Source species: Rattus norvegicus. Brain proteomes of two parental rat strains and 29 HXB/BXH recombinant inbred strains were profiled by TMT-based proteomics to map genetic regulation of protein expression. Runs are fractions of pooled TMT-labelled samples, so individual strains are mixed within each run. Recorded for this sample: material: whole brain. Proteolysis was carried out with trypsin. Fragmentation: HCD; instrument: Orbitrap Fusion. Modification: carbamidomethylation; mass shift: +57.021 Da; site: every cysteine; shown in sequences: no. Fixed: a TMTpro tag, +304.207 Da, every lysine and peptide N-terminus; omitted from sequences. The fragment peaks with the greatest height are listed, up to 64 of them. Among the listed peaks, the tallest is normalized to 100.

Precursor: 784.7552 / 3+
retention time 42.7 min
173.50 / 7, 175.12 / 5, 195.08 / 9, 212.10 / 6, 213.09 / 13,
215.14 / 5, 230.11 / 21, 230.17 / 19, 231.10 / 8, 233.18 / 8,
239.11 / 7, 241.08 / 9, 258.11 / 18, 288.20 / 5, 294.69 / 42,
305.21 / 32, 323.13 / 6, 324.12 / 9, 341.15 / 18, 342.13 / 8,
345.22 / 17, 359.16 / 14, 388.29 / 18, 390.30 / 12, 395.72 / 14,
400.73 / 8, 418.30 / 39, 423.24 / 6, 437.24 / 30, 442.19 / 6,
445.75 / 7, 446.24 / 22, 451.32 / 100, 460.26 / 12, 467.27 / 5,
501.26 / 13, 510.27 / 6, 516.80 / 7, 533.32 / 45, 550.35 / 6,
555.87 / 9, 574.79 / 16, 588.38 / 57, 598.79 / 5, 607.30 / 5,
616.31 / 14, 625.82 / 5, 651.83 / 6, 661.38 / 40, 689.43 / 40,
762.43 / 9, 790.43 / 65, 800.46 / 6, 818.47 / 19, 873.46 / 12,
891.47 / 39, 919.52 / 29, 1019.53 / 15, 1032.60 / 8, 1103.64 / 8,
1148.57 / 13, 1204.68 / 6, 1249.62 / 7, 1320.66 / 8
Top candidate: IDQETQETALTETHK 99%
PTMs: only the fixed ones
Chemical formula: C88[13C]14H168N22[15N]4O36
Theoretical neutral mass: 2351.2466 Da
Explained intensity: 74%
Protein: Formin 2 (Fmn2, A0A8I6AUE2)
Order not fixed by the main ion series: none
Assignments:
y1: 451.32
b4: 790.43
y2: 588.38
b2: 533.32
y2^2: 294.69
y3: 689.43
b3: 661.38
b1: 418.30
b5: 891.47
cleaved tag: 305.21
y5: 919.52
int TQ: 230.11
y4: 818.47
int QE: 258.11
int QET-18: 341.15
y3^2: 345.22
b6: 1019.53
int QET: 359.16
int ET-18: 213.09
b7: 1148.57
a1: 390.30
b5-18: 873.46
y5^2: 460.26
a4: 762.43
y6: 1032.60
y7: 1103.64
int ET: 231.10
b9: 1320.66
y4-18^2: 400.73
int TH: 239.11
y6^2: 516.80
b8: 1249.62
y4-18: 800.46
y8: 1204.68
int TQ-18: 212.10
int LT: 215.14